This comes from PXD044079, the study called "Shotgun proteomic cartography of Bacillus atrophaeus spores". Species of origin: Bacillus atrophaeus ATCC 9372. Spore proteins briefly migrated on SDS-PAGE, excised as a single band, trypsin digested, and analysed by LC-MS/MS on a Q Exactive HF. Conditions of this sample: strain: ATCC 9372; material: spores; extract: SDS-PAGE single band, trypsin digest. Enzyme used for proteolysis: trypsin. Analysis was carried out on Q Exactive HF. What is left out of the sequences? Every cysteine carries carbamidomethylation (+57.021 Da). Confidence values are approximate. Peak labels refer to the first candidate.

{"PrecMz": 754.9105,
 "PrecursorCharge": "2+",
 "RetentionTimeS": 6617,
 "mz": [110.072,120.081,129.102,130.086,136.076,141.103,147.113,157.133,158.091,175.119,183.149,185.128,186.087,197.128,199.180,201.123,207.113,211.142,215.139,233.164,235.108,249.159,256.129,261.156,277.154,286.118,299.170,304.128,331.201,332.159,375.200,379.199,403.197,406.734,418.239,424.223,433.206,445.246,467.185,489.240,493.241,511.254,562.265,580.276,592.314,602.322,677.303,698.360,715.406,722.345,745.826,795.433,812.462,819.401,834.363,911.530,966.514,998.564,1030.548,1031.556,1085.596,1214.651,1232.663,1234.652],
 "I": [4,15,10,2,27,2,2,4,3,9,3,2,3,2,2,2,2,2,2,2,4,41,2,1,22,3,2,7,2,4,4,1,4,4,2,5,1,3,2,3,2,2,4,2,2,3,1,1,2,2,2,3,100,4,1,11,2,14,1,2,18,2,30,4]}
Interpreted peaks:
- y1, 175.119
- y3, 375.200
- y4, 489.240
- y5, 602.322
- y6, 715.406
- y7, 812.462
- y7++, 406.734
- y8, 911.530
- y9, 998.564
- y10, 1085.596
- y11, 1232.663
- b2, 277.154
- b3, 424.223
- b4, 511.254
- y1-NH3, 158.091
- y7-NH3, 795.433
- y11-H2O, 1214.651
- b4-H2O, 493.241
- b5-H2O, 580.276
- a2, 249.159
- int(PI-CO), 183.149
- int(NA), 186.087
- int(VP), 197.128
- int(FS-CO), 207.113
- int(PI), 211.142
- int(FS), 235.108
- int(LNA), 299.170
- immonium F, 120.081
- immonium Y, 136.076
Ranked matches:
1) YIFSSVPILNAER [near certain, 99%]
Modifications: none
Theoretical neutral mass: 1507.8035 Da
Matched intensity: 79%
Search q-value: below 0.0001
Protein match: Integral inner membrane protein (BATR1942_04420, A0ABN3ZAM6)
Residues: 528-540
Protein's organism: Bacillus atrophaeus
Observed mass: 1507.806 Da
Residues the ladder does not order: Y1-I2, A11-E12